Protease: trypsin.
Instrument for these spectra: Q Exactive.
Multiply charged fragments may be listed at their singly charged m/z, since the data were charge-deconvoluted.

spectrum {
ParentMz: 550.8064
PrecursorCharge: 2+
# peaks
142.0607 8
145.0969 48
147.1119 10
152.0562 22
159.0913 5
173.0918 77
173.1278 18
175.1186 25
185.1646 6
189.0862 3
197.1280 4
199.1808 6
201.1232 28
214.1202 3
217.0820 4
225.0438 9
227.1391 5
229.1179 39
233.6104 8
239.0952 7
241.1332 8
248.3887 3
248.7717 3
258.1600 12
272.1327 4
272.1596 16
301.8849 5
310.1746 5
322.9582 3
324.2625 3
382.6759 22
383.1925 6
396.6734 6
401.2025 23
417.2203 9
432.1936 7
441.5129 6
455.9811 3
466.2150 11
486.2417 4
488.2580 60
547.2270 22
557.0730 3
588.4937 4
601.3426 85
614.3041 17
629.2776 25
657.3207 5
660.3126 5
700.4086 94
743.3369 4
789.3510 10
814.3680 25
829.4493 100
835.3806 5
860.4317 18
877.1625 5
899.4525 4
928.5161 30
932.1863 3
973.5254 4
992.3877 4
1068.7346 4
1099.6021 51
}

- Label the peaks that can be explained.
  175.1186 y1, 417.2203 y3, 488.2580 y4, 601.3426 y5, 700.4086 y6, 829.4493 y7, 928.5161 y8, 173.0918 b2, 272.1596 b3, 401.2025 b4, 272.1327 y2-NH3, 383.1925 b4-H2O, 145.0969 a2, 201.1232 internal VE-CO, 229.1179 internal VE

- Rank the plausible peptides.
  TAVEVIAQNR
Confidence in the match: very high, 99%

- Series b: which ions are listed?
  b2, b3 and b4.